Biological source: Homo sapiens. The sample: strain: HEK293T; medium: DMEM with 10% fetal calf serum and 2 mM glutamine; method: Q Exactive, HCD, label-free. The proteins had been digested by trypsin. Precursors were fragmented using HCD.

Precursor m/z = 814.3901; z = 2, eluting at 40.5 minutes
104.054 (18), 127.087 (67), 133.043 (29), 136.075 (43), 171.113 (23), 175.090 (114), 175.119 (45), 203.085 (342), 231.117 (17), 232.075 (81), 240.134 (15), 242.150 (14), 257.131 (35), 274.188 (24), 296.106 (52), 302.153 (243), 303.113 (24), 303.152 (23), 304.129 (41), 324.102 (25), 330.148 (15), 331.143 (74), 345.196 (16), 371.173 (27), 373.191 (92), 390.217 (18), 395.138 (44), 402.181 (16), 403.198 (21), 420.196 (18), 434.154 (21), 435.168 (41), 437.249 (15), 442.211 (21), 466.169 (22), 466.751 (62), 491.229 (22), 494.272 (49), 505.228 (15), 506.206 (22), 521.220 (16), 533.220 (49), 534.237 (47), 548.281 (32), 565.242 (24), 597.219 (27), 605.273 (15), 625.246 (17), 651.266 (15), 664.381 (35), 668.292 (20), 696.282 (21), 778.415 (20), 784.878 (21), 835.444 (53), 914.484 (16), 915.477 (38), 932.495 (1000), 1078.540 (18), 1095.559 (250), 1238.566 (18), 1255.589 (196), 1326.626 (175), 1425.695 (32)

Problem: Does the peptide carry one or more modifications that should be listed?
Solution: Yes. Modification entry: carbamidomethylation on C5.

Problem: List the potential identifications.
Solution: AMVAC(+57.02)YPGNGLGYVR [near certain]

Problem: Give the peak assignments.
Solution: y1 (175.12), y2 (274.19), y3 (437.25), y4 (494.27), y6 (664.38), y7 (778.42), y8 (835.44), y9 (932.50), y9^2 (466.75), y10 (1095.56), y10^2 (548.28), y11 (1255.59), y12 (1326.63), y13 (1425.70), b2 (203.09), b3 (302.15), b4 (373.19), b5 (533.22), b6 (696.28), y9-17 (915.48), y10-17 (1078.54), y11-17 (1238.57), a2 (175.09), a4 (345.20), a5 (505.23), a6 (668.29), internal VA (171.11), internal MV (231.12), internal AC(+57.02) (232.08), internal C(+57.02)Y-28 (296.11), internal C(+57.02)Y (324.10), internal VAC(+57.02) (331.14), internal AC(+57.02)Y (395.14), Imm-M (104.05), Imm-C(cam) (133.04), Imm-Y (136.08)

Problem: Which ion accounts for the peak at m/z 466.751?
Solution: m/z 466.751 corresponds to y9^2, i.e. the last 9 residues (PGNGLGYVR), charge 2+.